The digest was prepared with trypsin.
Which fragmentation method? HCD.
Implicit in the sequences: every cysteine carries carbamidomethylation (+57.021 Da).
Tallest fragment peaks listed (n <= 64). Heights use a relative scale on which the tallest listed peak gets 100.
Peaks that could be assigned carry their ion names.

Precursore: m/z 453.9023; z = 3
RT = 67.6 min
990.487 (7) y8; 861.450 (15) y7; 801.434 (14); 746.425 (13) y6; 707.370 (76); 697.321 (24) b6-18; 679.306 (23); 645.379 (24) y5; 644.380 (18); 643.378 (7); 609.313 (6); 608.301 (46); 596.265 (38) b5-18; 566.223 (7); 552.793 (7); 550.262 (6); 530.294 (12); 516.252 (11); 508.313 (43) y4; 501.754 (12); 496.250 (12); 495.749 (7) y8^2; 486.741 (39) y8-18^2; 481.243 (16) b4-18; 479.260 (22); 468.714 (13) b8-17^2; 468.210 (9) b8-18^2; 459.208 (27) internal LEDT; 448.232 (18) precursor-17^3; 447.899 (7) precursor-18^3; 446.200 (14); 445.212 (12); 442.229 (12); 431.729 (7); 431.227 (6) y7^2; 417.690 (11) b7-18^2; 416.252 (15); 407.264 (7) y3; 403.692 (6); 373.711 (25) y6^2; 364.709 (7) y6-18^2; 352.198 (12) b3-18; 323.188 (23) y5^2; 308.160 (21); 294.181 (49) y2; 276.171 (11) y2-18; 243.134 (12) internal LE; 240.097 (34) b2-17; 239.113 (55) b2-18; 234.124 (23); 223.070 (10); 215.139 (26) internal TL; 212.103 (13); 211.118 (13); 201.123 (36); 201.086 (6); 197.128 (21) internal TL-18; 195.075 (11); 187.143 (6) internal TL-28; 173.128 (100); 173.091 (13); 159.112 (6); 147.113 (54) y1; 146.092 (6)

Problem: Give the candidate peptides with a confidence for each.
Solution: QQLEDTHTLFK (confident)

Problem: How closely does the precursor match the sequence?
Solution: Calc. m/z 453.9016, error +1.5 ppm.

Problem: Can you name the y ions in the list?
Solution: y1, y2, y3, y4, y5, y6, y7 and y8.

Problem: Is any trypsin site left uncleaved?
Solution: None present.